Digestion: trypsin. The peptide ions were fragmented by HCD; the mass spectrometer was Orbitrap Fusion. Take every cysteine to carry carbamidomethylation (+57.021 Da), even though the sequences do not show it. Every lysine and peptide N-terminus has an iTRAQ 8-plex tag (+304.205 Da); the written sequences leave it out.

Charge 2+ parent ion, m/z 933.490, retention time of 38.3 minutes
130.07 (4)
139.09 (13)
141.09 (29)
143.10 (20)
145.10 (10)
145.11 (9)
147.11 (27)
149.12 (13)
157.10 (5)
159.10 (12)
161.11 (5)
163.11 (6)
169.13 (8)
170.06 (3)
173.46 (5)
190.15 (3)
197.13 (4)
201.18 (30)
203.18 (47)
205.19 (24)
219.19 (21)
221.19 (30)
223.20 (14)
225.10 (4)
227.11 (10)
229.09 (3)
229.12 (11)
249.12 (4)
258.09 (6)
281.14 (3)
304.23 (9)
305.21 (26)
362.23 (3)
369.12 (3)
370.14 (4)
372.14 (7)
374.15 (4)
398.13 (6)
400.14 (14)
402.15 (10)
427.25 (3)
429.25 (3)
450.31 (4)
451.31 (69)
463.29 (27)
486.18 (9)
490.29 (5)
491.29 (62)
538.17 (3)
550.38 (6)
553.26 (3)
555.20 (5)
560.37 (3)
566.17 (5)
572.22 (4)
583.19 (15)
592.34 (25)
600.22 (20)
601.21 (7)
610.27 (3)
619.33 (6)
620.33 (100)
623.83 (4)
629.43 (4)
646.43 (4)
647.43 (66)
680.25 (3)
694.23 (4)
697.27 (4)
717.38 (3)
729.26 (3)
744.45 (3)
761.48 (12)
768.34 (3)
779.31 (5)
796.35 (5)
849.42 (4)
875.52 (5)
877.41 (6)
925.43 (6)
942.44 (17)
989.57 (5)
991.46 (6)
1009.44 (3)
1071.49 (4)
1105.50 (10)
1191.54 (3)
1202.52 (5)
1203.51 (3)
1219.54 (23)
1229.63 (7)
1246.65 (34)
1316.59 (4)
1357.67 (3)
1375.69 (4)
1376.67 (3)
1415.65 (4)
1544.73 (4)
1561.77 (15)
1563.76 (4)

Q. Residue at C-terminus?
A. Lysine, written K.

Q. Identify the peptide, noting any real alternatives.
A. WEPCNNNPVK
P(correct): 99%

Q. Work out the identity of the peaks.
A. 169.13 int. PV-CO, 197.13 int. PV, 229.09 int. NN, 258.09 int. PC, 451.31 y1, 463.29 a1, 491.29 b1, 550.38 y2, 592.34 a2, 600.22 int. PCNNN, 620.33 b2, 623.83 y8++, 629.43 y3-H2O, 647.43 y3, 697.27 int. PCNNNP, 717.38 b3, 744.45 y4-NH3, 761.48 y4, 849.42 a4, 875.52 y5, 877.41 b4, 989.57 y6, 991.46 b5, 1105.50 b6, 1191.54 a7, 1202.52 b7-NH3, 1219.54 b7, 1229.63 y8-NH3, 1246.65 y8, 1316.59 b8, 1357.67 y9-H2O, 1375.69 y9, 1415.65 b9

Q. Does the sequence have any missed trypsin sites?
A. None.

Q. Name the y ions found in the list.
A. y1, y2, y3, y4, y5, y6, y8 and y9.